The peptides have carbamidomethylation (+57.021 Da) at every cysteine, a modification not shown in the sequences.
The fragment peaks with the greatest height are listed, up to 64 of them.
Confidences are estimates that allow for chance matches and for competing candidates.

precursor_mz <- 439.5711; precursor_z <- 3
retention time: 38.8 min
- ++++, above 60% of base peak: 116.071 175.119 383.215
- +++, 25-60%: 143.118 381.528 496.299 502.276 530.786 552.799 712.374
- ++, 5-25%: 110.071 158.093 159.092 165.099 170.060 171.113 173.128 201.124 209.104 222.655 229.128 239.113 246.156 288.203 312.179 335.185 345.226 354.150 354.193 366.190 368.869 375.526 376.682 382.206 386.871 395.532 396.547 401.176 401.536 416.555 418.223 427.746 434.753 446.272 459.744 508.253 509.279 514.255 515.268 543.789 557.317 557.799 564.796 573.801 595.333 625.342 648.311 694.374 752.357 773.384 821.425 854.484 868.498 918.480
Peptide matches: {"GLEVNK(+28.03)CEIAR": 0.85}
Mods: dimethylation on K6; Chemical formula: C55H97N17O18S; Calculated mass: 1315.6918 Da; Intensity explained: 20%; Protein's organism: Mus musculus; Neutral mass: 1315.691 Da; Residues the ladder does not order: G1-L2, N5-K6, C7-I9
Assigned peaks:
| m/z | ion |
|---|---|
| 175.12 | y1 |
| 246.16 | y2 |
| 648.31 | y5 |
| 918.48 | y7 |
| 459.74 | y7++ |
| 509.28 | y8++ |
| 573.80 | y9++ |
| 171.11 | b2 |
| 158.09 | y1-NH3 |
| 229.13 | y2-NH3 |
| 564.80 | y9-H2O++ |
| 143.12 | a2 |

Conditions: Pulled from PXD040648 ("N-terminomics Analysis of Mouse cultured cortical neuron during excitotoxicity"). The sample was taken from Mus musculus. The sample: strain: C57BL/6; material: primary cortical neurons (embryonic, 7 days in vitro); medium: neurobasal medium with B27; extract: N-terminal peptide enrichment (TAILS); fraction: fraction 2. The sample was digested using trypsin. Tandem mass spectra were obtained on LTQ Orbitrap by means of HCD fragmentation.